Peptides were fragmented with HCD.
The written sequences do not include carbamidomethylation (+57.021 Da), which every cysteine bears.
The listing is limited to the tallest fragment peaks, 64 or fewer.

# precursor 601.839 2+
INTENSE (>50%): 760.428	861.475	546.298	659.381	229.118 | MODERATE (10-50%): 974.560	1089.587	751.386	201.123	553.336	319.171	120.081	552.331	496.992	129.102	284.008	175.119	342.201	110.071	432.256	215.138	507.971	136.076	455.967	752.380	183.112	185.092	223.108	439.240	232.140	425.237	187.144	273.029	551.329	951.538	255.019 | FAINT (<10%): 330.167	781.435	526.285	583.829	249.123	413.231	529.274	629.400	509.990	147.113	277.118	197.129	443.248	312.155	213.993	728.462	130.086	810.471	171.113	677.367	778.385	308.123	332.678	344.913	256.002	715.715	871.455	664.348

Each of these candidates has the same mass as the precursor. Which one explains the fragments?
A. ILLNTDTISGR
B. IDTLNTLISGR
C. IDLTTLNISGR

Answer: C
The counts of b and y ions that match are 5 for A, 10 for B and 13 for C.

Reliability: 0.99
Labelled peaks:
- 175.119: y1
- 187.144: internal LT-CO
- 197.129: internal LT-H2O
- 201.123: a2
- 215.138: internal LT
- 229.118: b2
- 232.140: y2
- 312.155: internal DLT-H2O
- 319.171: y3
- 330.167: internal DLT
- 342.201: b3
- 425.237: b4-H2O
- 432.256: y4
- 443.248: b4
- 526.285: b5-H2O
- 529.274: y5-NH3
- 546.298: y5
- 659.381: y6
- 760.428: y7
- 861.475: y8
- 974.560: y9
- 1089.587: y10